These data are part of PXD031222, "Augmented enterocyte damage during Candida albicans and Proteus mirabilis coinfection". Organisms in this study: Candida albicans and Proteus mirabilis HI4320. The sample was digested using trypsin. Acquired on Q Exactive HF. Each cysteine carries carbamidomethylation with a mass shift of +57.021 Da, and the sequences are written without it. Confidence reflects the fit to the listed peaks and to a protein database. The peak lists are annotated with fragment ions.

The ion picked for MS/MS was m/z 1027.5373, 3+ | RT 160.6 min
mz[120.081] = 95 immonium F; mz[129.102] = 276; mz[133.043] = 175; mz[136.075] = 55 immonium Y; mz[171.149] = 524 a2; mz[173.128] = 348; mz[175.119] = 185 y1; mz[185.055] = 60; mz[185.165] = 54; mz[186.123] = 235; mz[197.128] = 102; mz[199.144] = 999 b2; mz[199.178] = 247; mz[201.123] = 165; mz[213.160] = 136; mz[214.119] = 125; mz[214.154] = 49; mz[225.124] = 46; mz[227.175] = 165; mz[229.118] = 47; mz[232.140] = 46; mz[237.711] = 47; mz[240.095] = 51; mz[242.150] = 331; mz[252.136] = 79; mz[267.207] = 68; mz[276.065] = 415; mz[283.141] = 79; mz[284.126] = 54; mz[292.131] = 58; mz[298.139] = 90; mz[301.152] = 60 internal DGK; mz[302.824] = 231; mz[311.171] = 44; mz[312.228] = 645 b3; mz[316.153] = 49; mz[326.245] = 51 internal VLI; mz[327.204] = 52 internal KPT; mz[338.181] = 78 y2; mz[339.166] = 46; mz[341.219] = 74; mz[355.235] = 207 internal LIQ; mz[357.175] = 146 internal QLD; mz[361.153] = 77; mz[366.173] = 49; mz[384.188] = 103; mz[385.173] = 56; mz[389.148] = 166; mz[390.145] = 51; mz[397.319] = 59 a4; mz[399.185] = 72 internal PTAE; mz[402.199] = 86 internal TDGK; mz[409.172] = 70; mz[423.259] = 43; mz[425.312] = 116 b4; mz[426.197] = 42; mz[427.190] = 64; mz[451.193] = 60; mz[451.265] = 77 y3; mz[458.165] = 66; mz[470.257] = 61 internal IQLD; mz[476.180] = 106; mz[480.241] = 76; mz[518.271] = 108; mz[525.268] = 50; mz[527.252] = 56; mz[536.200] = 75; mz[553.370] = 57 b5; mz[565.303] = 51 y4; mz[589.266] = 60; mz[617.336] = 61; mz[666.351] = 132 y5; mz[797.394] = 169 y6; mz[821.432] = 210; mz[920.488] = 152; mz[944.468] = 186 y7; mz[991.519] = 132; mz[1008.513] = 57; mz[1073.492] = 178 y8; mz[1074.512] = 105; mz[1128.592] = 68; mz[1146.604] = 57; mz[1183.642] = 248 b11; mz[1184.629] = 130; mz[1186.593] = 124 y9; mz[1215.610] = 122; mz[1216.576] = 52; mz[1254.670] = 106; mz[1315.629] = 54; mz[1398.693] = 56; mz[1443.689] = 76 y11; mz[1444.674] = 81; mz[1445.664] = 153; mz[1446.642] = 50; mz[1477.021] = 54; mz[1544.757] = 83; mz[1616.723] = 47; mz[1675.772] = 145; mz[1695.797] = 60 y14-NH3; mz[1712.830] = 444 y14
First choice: VVLIQLDSVTDGKPTAEQLEFMTNLYR - 0.98
Chemical formula: C137H222N34O44S | Theoretical neutral mass: 3079.5900 Da | Mass error: +0.0 ppm | Matched intensity: 42% | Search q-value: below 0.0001